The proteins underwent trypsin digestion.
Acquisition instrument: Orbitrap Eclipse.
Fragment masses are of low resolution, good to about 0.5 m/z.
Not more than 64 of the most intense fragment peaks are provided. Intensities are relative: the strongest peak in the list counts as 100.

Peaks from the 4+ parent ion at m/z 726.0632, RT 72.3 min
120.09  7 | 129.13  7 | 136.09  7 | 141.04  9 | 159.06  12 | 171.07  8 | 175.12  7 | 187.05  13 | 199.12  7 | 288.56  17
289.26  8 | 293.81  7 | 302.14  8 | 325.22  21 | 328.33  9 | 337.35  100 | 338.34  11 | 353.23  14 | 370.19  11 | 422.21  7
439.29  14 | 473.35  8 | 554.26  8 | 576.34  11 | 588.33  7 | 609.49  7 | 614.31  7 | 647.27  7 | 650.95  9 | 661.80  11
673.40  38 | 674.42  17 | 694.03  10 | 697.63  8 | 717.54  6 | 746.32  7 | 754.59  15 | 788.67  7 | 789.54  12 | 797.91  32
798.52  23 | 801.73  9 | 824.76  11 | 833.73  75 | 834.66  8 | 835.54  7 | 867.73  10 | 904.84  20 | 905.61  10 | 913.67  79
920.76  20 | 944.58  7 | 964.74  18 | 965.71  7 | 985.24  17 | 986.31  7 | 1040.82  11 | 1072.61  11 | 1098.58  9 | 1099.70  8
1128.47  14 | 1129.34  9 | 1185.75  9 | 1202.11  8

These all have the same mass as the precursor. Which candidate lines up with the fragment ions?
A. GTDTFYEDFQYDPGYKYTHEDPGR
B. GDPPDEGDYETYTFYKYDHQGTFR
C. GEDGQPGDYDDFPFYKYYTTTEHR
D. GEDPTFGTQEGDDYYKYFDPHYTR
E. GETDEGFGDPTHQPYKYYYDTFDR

D, which is GEDPTFGTQEGDDYYKYFDPHYTR. The number of matched b and y ions is 8 for A, 5 for B, 7 for C, 19 for D and 8 for E.

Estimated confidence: very strong
Fragment matches: F immonium = 120.09; Y immonium = 136.09; a2+ = 159.06; y1+ = 175.12; b2+ = 187.05; b3+ = 302.14; y5++ = 337.35; y3-NH3+ = 422.21; y3+ = 439.29; y4+ = 576.34; b6+ = 647.27; y5+ = 673.40; y5+ isotope = 674.42; y19+++ = 801.73; y21+++ = 867.73; y14++ = 920.76; y15++ = 985.24; y8+ = 1098.58; y18++ = 1128.47